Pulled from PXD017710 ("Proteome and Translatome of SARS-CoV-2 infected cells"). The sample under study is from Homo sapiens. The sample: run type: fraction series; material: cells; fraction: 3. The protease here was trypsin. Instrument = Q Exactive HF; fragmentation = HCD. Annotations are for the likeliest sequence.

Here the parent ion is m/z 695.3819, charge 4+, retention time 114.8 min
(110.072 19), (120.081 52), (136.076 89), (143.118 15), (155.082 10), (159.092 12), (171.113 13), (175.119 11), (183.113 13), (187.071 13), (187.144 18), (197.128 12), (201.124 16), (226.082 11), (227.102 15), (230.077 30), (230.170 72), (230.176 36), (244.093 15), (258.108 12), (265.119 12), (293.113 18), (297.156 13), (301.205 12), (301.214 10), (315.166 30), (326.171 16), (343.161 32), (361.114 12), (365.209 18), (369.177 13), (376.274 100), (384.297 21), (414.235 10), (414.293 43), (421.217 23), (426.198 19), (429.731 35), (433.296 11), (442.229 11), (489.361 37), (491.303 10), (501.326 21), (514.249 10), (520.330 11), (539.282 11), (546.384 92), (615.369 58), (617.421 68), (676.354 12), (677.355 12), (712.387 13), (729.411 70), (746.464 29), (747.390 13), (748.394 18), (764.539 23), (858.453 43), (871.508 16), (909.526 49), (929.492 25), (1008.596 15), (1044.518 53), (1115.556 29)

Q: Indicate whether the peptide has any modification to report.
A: Yes. The peptide carries the following: a TMT 6/10/11-plex tag on the N-terminus and a TMT 6/10/11-plex tag on K23.

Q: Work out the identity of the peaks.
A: y1 = 376.274, y3 = 546.384, Imm-Y = 136.076, cleaved tag = 230.170, b5 = 729.411, y4 = 617.421, b4 = 615.369, b8 = 1044.518, y6 = 909.526, b2 = 414.293, b6 = 858.453, y2 = 489.361, int. LDGG = 343.161, int. DGG = 230.077, int. ISN = 315.166, y5 = 746.464, b9 = 1115.556, b7 = 929.492, b3 = 501.326, int. YE = 293.113, int. IS = 201.124, y7 = 1008.596, int. AV-CO = 143.118, int. NE = 244.093, b5-NH3 = 712.387, int. IS-H2O = 183.113, int. ISN-H2O = 297.156, int. AV = 171.113, int. AD = 187.071, int. YE-CO = 265.119, int. ADA = 258.108, b1 = 301.205, int. NE-H2O = 226.082

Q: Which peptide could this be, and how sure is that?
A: {"[TMT6plex]-AISNNEADAVTLDGGLVYEAGLK[TMT6plex]": "99%"}

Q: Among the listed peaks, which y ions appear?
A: y1, y2, y3, y4, y5, y6 and y7.

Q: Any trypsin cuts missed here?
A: None.

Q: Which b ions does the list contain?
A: b1, b2, b3, b4, b5, b6, b7, b8 and b9.